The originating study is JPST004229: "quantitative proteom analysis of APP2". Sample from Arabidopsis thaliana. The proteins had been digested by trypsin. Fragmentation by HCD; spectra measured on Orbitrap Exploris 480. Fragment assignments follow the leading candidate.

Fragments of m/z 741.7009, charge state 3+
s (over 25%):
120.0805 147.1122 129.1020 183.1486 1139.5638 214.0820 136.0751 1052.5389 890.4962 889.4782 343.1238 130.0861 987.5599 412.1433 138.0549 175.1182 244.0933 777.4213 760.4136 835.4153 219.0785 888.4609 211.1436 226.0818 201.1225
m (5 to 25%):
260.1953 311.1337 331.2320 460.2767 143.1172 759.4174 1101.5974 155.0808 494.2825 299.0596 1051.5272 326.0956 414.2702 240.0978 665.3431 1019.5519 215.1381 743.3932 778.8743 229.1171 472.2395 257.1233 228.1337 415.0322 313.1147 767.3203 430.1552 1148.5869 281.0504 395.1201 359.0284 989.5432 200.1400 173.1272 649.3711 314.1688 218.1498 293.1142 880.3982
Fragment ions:
147.11 → y1 +K
649.37 → y5
777.42 → y6 +Q
890.50 → y7 +I
987.56 → y8 +P
494.28 → y8(2+)
1101.60 → y9 +N
219.08 → b2 +AM(ox)
129.10 → y1-H2O
130.09 → y1-NH3
155.08 → b2-CH4SO
120.08 → Imm-F
First choice: AM(ox)ASLFNDQQNPIQQFQVK
Confidence: probable, 90%
Not ruled out: nothing close
Mods: oxidation on M2
Formula: C97H151N27O31S
Monoisotopic mass: 2222.0790 Da
Error: +0.8 ppm
Explained intensity: 30%
Cleavages seen: 7 of 18
Observed mass: 2222.081 Da
Termini: one end was not made by the enzyme